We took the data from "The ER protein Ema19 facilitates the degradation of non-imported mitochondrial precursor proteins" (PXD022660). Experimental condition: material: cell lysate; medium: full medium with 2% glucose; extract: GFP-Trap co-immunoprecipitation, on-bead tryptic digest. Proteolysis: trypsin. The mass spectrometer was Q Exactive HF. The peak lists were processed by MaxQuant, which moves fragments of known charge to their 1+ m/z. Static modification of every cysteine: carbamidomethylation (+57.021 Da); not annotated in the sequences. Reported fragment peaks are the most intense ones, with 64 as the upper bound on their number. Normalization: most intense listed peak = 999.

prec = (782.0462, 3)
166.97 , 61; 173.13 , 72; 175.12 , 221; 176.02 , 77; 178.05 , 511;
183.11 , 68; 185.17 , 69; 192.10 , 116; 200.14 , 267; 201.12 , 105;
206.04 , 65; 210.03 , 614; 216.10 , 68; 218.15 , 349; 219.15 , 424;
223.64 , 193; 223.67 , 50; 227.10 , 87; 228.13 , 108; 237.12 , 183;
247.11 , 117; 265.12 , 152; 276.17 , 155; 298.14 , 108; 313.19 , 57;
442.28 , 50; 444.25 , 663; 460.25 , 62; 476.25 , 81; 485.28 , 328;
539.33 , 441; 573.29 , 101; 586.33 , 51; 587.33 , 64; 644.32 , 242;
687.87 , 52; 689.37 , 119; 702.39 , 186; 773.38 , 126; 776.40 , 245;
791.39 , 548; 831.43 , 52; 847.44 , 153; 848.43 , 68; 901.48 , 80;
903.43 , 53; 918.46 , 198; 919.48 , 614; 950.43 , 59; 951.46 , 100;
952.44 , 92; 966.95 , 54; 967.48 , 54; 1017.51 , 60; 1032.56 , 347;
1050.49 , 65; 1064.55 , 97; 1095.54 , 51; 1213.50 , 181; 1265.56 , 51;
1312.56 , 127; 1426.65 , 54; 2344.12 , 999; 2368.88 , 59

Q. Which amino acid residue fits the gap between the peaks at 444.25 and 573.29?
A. The peaks are 129.04 apart, matching glutamate (E) with residue mass 129.04.

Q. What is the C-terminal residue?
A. It is lysine (K).

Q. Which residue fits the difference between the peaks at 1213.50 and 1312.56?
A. The residue matching the gap of 99.06 is valine (V), residue mass 99.07.

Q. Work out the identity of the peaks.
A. y2 +AK (218.15) | y4 +PE (444.25) | y5 +E (573.29) | y6 +A (644.32) | y7 +F (791.39) | y8 +K (919.48) | y8(2+) (460.25) | y9 +I (1032.56) | y12(2+) +NEV (687.87) | b2 +YT (265.12) | b10 (1213.50) | b11 +V (1312.56) | y2-H2O (200.14) | y2-NH3 (201.12) | y7-H2O (773.38) | y8-H2O (901.48) | b2-H2O (247.11) | a2 (237.12) | p (2344.12) | AEP internal (298.14) | KFAE internal (476.25)

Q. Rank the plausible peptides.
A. YTFKDAEDNEVIKFAEPEAK, 0.99

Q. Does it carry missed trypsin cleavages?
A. 2; cleavage was missed after K4 and K13.

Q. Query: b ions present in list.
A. b2, b10 and b11.